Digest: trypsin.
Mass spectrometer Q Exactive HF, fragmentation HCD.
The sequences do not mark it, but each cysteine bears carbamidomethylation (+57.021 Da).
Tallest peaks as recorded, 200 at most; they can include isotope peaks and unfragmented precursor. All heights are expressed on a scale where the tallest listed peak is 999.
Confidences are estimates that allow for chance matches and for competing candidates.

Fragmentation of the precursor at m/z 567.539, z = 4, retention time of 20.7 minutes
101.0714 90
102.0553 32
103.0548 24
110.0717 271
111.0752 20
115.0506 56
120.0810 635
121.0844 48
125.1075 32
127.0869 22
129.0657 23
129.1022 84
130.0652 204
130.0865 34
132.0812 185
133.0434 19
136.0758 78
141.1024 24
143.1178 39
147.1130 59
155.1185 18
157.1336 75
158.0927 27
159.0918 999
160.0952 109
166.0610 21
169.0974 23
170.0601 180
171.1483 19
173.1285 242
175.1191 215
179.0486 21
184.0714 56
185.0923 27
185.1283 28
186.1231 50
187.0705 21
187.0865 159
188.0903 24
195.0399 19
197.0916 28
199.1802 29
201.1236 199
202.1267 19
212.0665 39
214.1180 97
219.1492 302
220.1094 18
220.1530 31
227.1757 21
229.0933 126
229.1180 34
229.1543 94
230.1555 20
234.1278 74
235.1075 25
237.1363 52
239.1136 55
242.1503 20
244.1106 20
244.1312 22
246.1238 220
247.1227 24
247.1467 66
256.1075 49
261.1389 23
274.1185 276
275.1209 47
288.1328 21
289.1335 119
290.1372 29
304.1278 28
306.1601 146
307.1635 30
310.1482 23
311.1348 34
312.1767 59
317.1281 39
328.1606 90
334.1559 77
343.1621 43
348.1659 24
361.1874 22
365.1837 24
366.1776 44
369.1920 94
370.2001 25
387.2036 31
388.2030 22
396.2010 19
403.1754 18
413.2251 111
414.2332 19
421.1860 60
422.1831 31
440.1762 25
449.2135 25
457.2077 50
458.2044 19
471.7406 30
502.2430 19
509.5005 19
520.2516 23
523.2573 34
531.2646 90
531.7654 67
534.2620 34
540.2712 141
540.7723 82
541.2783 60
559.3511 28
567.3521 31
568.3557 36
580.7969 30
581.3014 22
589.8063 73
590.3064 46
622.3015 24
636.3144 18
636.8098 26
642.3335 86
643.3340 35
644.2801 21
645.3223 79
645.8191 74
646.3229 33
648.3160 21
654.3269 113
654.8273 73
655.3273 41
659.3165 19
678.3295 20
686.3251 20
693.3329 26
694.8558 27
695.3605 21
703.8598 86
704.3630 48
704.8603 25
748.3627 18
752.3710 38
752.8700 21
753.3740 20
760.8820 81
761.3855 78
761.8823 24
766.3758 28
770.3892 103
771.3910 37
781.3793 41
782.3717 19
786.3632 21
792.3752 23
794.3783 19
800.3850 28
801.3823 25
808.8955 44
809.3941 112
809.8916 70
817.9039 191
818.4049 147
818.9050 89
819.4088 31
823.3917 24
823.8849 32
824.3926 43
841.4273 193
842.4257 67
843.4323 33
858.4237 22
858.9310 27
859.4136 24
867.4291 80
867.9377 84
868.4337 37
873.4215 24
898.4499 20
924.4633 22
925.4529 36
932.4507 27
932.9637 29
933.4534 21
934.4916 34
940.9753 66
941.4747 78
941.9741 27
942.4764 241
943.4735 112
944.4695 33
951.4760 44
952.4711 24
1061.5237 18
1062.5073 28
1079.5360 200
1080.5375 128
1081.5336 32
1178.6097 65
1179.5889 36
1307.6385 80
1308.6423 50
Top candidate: ISWFVNNVEVHTAQTQTHR
Conf.: 0.99
Elemental formula: C100H151N31O30 | Theoretical neutral mass: 2266.1243 Da | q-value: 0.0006
Assignments:
y1: 175.12
y2: 312.18
y3: 413.23
y5: 642.33
y6: 770.39
y7: 841.43
y8: 942.48
y8 2+: 471.74
y9: 1079.54
y9 2+: 540.27
y10: 1178.61
y10 2+: 589.81
y11: 1307.64
y11 2+: 654.33
y12 2+: 703.86
y13 2+: 760.88
y14 2+: 817.90
y15 2+: 867.43
y16 2+: 940.98
b2: 201.12
b3: 387.20
y1-NH3: 158.09
y3-NH3: 396.20
y7-NH3: 824.39
y8-H2O: 924.46
y8-NH3: 925.45
y9-H2O: 1061.52
y9-NH3: 1062.51
y9-H2O 2+: 531.26
y10-H2O 2+: 580.80
y11-H2O 2+: 645.32
y12-H2O 2+: 694.86
y14-H2O 2+: 808.90
y14-NH3 2+: 809.39
y15-H2O 2+: 858.42
y15-NH3 2+: 858.93
y16-NH3 2+: 932.45
b3-H2O: 369.19
a2: 173.13
internal VN-CO: 186.12
internal VN: 214.12
internal FV-CO: 219.15
internal NN: 229.09
internal VE: 229.12
internal VH: 237.14
internal HT: 239.11
internal SW-CO: 246.12
internal FV: 247.15
internal SW-H2O: 256.11
internal SW: 274.12
internal WF-CO: 306.16
internal VNN: 328.16
internal WF: 334.16
internal NVE: 343.16
internal EVH-H2O: 348.17
internal FVN: 361.19
internal EVH: 366.18
internal SWF-H2O: 403.18
internal SWF: 421.19
internal NNVE: 457.21
imm(Q): 101.07
imm(E): 102.06
imm(H): 110.07
imm(F): 120.08
imm(W): 159.09
imm(H) M+1: 111.08
imm(F) M+1: 121.08
imm(W) M+1: 160.10
b2 M+1: 202.13
internal FV-CO M+1: 220.15
internal SW M+1: 275.12
internal WF-CO M+1: 307.16
y9-H2O 2+ M+1: 531.77
y9 2+ M+1: 540.77
y9 2+ M+2: 541.28
y10-H2O 2+ M+1: 581.30
y10 2+ M+1: 590.31
y5 M+1: 643.33
y11-H2O 2+ M+1: 645.82
y11-H2O 2+ M+2: 646.32
y11 2+ M+1: 654.83
y11 2+ M+2: 655.33
y12-H2O 2+ M+1: 695.36
y12 2+ M+1: 704.36
y12 2+ M+2: 704.86
y13 2+ M+1: 761.39
y13 2+ M+2: 761.88
y6 M+1: 771.39
y14-NH3 2+ M+1: 809.89
y14 2+ M+1: 818.40
y14 2+ M+2: 818.91
y14 2+ M+3: 819.41
y7 M+1: 842.43
y7 M+2: 843.43
y15 2+ M+1: 867.94
y15 2+ M+2: 868.43
y16 2+ M+1: 941.47
y16 2+ M+2: 941.97
y8 M+1: 943.47
y8 M+2: 944.47
y9 M+1: 1080.54
y9 M+2: 1081.53
y11 M+1: 1308.64